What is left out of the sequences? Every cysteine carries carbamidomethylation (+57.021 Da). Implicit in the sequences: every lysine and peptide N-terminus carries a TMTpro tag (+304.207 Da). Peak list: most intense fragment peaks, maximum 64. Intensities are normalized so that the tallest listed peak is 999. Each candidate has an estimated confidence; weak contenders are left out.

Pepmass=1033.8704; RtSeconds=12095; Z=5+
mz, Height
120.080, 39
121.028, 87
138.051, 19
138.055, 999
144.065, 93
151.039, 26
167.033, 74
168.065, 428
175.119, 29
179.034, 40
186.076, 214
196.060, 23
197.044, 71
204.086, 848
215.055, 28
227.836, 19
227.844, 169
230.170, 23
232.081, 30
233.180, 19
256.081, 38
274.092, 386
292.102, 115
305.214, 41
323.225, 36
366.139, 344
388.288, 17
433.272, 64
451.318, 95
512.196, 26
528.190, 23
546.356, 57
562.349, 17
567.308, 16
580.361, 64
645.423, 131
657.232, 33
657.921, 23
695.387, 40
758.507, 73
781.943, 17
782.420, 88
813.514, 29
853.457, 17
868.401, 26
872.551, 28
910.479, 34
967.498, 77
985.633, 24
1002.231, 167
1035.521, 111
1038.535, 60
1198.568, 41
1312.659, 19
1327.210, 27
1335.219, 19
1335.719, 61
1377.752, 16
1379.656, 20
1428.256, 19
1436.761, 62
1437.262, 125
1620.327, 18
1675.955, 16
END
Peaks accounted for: 451.318 y1 +K, 580.361 y2 +E, 695.387 y3 +D, 782.420 y4 +S, 853.457 y5 +A, 910.479 y6 +G, 967.498 y7 +G, 1038.535 y8 +A, 1198.568 y9 +C, 433.272 b1 +Q, 546.356 b2 +L, 645.423 b3 +V, 758.507 b4 +L, 872.551 b5 +N, 985.633 b6 +L, 562.349 y2-H2O, 138.055 ox HexNAc fragment, 144.065 ox HexNAc fragment, 168.065 ox HexNAc-2H2O, 186.076 ox HexNAc-H2O, 204.086 ox HexNAc, 274.092 ox NeuAc-H2O, 292.102 ox NeuAc, 366.139 ox HexHexNAc, 528.190 ox Hex2HexNAc, 657.232 ox HexHexNAcNeuAc, 1335.219 Y0++, 1436.761 Y1++, 305.214 whole tag, 1437.262 Y1++ iso1
ID: QLVLNLTGNTLCAGGASDEK carrying about 2496 Da of N-glycan of unsettled composition
Chance of being right: 0.90
Observed mass: 5164.316 Da

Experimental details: Source organism: Homo sapiens. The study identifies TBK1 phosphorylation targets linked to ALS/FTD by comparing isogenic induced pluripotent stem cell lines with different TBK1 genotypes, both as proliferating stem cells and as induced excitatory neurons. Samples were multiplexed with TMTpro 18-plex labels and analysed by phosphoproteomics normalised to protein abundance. Protein digestion was performed with trypsin. How were the ions fragmented? By HCD.